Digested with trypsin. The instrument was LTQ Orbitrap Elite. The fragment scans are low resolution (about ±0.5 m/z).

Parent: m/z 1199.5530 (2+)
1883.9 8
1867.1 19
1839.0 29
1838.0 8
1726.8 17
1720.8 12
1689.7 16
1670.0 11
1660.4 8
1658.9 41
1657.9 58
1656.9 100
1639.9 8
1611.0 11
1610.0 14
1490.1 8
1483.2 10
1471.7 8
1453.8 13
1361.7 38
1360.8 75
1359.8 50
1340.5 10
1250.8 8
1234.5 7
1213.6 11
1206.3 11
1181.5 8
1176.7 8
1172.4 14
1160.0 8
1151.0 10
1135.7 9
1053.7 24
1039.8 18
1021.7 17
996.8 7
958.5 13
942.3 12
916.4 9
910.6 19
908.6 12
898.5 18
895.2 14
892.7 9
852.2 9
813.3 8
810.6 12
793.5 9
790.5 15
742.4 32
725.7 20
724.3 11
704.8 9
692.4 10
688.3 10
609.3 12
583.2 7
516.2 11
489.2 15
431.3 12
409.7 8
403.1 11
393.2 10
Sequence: IESDAPEPAEPEDDLDIMLGNK (confidence 90%)
Modifications: none
Precursor neutral mass: 2397.091 Da
Fragment annotation: 431.3 = y4 | 516.2 = b5 | 724.3 = b7-18 | 742.4 = b7 | 790.5 = y7 | 892.7 = b9-18 | 910.6 = b9 | 942.3 = y17^2 | 1021.7 = b10-18 | 1039.8 = b10 | 1359.8 = y12 | 1471.7 = y13-17 | 1639.9 = y15-17 | 1656.9 = y15 | 1657.9 = y15 M+1